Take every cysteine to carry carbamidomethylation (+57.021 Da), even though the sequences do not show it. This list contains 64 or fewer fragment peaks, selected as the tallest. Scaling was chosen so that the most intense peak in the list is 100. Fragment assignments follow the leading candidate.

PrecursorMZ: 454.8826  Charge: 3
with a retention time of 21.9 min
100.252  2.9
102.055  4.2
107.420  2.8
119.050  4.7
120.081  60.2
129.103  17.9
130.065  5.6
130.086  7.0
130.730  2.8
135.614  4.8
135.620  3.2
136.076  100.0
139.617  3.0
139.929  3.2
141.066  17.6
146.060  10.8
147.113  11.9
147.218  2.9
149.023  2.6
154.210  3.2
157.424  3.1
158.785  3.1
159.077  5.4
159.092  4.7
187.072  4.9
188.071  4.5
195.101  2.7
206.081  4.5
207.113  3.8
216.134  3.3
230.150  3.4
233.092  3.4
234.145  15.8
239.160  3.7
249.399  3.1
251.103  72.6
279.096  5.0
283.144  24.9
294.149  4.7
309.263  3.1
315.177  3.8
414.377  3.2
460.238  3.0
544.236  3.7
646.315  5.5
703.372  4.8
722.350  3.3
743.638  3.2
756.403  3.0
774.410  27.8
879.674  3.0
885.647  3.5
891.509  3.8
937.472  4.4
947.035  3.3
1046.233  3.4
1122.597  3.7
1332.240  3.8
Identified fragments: imm(E) at 102.055, imm(F) at 120.081, y1-H2O at 129.103, y1-NH3 at 130.086, imm(Y) at 136.076, internal-AS-H2O at 141.066, y1 at 147.113, internal-AS at 159.077, y2-H2O at 216.134, y2 at 234.145, a2 at 251.103, b2 at 279.096, internal-ASR at 315.177, y4 at 460.238, y6 at 703.372, y7-H2O at 756.403, y7 at 774.410, y8 at 937.472
Likeliest peptide: DYFYASRPESK (99%)
Chemical formula: C62H87N15O20
Theoretical neutral mass: 1361.6252 Da
Bonds covered: 7 of 10
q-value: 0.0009
From protein: N-acetylgalactosaminyltransferase 7 (Galnt7, Q80VA0)
Protein positions: 478-488
Measured neutral mass: 1361.626 Da

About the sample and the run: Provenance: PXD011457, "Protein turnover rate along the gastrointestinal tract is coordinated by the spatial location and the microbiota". The sample was taken from Mus musculus. The peptides come from proteins digested with trypsin. Fragmentation was carried out by HCD.